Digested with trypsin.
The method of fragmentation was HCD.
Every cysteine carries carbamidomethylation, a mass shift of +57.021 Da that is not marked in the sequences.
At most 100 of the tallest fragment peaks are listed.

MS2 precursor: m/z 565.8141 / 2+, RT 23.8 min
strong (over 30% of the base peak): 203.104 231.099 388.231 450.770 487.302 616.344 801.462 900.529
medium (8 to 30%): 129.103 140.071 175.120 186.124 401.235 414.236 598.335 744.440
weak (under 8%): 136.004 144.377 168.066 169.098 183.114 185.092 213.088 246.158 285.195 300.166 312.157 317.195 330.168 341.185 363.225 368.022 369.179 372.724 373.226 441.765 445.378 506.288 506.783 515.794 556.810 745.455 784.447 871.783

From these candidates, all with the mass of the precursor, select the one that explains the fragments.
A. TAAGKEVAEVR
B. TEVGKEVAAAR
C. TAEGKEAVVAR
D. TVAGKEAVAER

TEVGKEVAAAR, choice B. The b and y ion matches total 1 for A, 14 for B, 2 for C and 2 for D.

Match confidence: 99%
Fragment annotation:
| m/z | ion |
|---|---|
| 175.120 | y(1) |
| 186.124 | int GK |
| 203.104 | a(2) |
| 213.088 | b(2)-H2O |
| 231.099 | b(2) |
| 246.158 | y(2) |
| 285.195 | int VGK |
| 300.166 | y(3)-NH3 |
| 312.157 | b(3)-H2O |
| 317.195 | y(3) |
| 330.168 | b(3) |
| 369.179 | b(4)-H2O |
| 372.724 | y(7)++ |
| 388.231 | y(4) |
| 401.235 | y(8)++ |
| 414.236 | int EVGK |
| 441.765 | y(9)-H2O++ |
| 450.770 | y(9)++ |
| 487.302 | y(5) |
| 506.288 | y(10)-H2O++ |
| 506.783 | y(10)-NH3++ |
| 556.810 | precursor-H2O++ |
| 598.335 | y(6)-H2O |
| 616.344 | y(6) |
| 744.440 | y(7) |
| 801.462 | y(8) |
| 900.529 | y(9) |